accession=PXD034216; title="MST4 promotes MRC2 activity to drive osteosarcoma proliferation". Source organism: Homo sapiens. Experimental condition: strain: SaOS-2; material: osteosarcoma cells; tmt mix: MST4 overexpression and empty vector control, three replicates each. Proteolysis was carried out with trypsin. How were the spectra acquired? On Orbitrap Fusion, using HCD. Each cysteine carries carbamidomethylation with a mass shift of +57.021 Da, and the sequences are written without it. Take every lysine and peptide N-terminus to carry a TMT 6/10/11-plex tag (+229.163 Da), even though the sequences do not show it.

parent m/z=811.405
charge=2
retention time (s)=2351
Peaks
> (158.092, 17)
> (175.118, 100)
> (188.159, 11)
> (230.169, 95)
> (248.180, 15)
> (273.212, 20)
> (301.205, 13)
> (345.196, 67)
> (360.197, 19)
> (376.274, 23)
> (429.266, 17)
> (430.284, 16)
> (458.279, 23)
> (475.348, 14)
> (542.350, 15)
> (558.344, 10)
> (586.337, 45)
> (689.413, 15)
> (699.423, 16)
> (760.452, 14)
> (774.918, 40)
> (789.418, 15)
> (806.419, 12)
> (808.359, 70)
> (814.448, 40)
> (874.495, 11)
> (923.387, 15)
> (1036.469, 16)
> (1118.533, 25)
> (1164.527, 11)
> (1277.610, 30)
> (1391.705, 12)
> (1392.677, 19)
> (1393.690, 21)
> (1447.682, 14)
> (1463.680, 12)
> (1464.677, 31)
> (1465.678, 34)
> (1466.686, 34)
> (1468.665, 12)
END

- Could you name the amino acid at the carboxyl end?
  Arginine, R.

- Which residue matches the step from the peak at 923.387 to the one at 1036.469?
  The two peaks differ by 113.082; this matches leucine or isoleucine (L/I), residue mass 113.084.

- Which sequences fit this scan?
  DLQIDSCGITDR 99%

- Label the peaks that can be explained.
  y1+ +R: 175.118
y7+: 808.359
y8+ +D: 923.387
y9+ +I: 1036.469
y10+ +Q: 1164.527
y11+ +L: 1277.610
b1+ +D: 345.196
b2+ +L: 458.279
b3+ +Q: 586.337
b4+ +I: 699.423
b5+ +D: 814.448
b8+ +SCG: 1118.533
b11+ +ITD: 1447.682
y1-NH3+: 158.092
a2+: 430.284
a3+: 558.344
cleaved tag: 230.169

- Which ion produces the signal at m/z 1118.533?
  Identity of m/z 1118.533: b8+ - the first 8 residues (DLQIDSCG), charge 1+.

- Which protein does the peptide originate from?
  Contactin-associated protein-like 3B (CNTNAP3B, Q96NU0), residues 539 to 550; the same sequence is also encoded elsewhere (other genes: 1).

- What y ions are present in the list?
  y1, y7, y8, y9, y10 and y11.